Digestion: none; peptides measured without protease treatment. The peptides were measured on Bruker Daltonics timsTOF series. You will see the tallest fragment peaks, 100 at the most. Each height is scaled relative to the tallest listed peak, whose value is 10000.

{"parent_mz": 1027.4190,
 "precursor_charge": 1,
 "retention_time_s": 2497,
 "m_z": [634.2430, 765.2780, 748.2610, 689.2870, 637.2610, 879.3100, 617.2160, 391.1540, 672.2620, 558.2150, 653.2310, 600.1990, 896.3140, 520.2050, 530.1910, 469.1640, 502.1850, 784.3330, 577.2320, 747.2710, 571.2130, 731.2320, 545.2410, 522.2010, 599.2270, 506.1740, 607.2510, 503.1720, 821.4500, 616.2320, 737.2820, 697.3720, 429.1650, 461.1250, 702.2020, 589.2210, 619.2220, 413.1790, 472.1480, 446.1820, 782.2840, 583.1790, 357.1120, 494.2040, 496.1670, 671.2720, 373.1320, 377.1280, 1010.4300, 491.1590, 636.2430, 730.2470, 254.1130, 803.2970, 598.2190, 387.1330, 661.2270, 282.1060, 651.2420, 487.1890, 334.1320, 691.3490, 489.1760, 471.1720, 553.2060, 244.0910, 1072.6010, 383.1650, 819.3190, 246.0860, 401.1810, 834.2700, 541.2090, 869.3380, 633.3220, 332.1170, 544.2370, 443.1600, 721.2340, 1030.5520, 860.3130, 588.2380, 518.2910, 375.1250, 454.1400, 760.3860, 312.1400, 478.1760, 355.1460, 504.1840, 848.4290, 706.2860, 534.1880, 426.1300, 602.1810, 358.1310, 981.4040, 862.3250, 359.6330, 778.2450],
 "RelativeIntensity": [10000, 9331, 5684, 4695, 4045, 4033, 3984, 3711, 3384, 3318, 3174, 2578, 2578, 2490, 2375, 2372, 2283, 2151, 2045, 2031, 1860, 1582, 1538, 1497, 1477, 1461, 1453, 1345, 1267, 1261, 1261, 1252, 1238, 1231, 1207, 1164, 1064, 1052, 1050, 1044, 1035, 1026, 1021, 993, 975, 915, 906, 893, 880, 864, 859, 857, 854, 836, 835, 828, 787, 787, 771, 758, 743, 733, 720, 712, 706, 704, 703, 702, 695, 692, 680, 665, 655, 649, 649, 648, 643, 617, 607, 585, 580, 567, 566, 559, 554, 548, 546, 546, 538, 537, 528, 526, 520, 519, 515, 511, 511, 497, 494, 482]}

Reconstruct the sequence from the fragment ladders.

The precursor at m/z 1027.4190 with charge 1+ has a neutral mass of 1026.412 Da.

b ions read from the N-terminal end; the starting point is a proton (1.007):
b2 244.0910: +243.0837 = a gap that could be D + Q, or E + N, or G + W
b3 391.1540: +147.0630 = F
b4 520.2050: +129.0510 = E
b5 577.2320: +57.0270 = G
b6 634.2430: +57.0110 = G
b7 765.2780: +131.0350 = M
b8 896.3140: +131.0360 = M
Remainder from the last b ion to MH+ minus water: 113.09 = L/I

The steps fix {243.0837}FEGGMML, where a mass stands for residues that they leave open. Read L as L or I.

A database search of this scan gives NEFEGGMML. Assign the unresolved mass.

NE accounts for the 243.0837 gap (calc. 243.086).
The peptide's calculated mass is 1026.415 Da.

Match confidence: almost certain
Explained peaks: 634.24 [b6], 765.28 [b7], 748.26 [b7-NH3], 637.26 [y6], 879.31 [b8-NH3], 617.22 [b6-NH3], 391.15 [b3], 896.31 [b8], 520.21 [b4], 502.19 [b4-H2O], 784.33 [y7], 577.23 [b5], 747.27 [b7-H2O], 503.17 [b4-NH3], 616.23 [b6-H2O], 737.28 [a7], 377.13 [internal GGMM], 334.13 [internal FEG], 244.09 [b2], 246.09 [internal GGM], 375.13 [internal EGGM], 504.18 [b4-NH3 iso1]